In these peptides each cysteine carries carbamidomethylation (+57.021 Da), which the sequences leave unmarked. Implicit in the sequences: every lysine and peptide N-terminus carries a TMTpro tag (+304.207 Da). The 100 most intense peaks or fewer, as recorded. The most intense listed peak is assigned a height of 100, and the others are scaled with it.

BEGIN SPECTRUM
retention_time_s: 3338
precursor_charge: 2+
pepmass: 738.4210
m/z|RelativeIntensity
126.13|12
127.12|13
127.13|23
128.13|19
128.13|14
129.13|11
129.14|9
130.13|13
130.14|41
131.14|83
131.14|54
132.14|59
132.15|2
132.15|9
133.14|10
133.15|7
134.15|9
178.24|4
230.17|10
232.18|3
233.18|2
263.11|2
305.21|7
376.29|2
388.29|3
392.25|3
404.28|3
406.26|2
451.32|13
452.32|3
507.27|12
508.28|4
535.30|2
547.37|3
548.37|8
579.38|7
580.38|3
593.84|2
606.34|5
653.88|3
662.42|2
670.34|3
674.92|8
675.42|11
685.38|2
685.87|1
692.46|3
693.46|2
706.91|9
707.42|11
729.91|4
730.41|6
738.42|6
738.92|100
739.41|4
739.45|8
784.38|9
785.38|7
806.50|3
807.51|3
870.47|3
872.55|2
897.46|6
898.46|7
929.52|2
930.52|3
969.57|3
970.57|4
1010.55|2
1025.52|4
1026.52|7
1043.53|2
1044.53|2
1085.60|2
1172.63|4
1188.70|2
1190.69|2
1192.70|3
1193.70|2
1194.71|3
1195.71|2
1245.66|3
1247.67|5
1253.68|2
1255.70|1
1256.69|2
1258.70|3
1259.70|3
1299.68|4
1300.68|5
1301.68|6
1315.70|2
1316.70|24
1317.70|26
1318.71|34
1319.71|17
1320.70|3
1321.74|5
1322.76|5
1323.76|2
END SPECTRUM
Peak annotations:
mz,ion
451.32,y1 +K
579.38,y2 +Q
692.46,y3 +I
806.50,y4 +N
969.57,y5 +Y
392.25,b1 +S
507.27,b2 +D
670.34,b3 +Y
784.38,b4 +N
897.46,b5 +I
1025.52,b6 +Q
729.91,precursor-17^2
738.42,precursor^2
305.21,cleaved tag
126.13,tag reporter
127.12,tag reporter
127.13,tag reporter
128.13,tag reporter
128.13,tag reporter
129.13,tag reporter
129.14,tag reporter
130.13,tag reporter
130.14,tag reporter
131.14,tag reporter
131.14,tag reporter
132.14,tag reporter
132.15,tag reporter
132.15,tag reporter
133.14,tag reporter
133.15,tag reporter
134.15,tag reporter
452.32,y1+i
508.28,b2+i
580.38,y2+i
693.46,y3+i
730.41,precursor-17^2+i
785.38,b4+i
898.46,b5+i
970.57,y5+i
Sequence: SDYNIQK
ID confidence: 0.99
Modified residues: only the fixed ones
Formula: C53[13C]14H108N12[15N]4O20
Theoretical neutral mass: 1474.8277 Da
Mass error: -0.2 ppm
Backbone bonds with an ion: 6 of 6
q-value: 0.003
Peptide ends: one end was not made by the enzyme
Stretches of unproven order: none

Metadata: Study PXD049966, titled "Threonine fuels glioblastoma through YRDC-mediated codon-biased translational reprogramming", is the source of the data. Taxon: Homo sapiens. The study asks how threonine and the tRNA t6A-modifying enzyme YRDC support elevated translation in glioblastoma stem cells. Proteomes of patient-derived glioblastoma stem cells grown in control or threonine-altered medium were compared using multiplexed TMTpro labelling. Conditions of this sample: strain: GSC456; material: glioblastoma stem cells; health: glioblastoma; fraction: 04. The sample was digested using trypsin. Acquired on Orbitrap Fusion Lumos with HCD.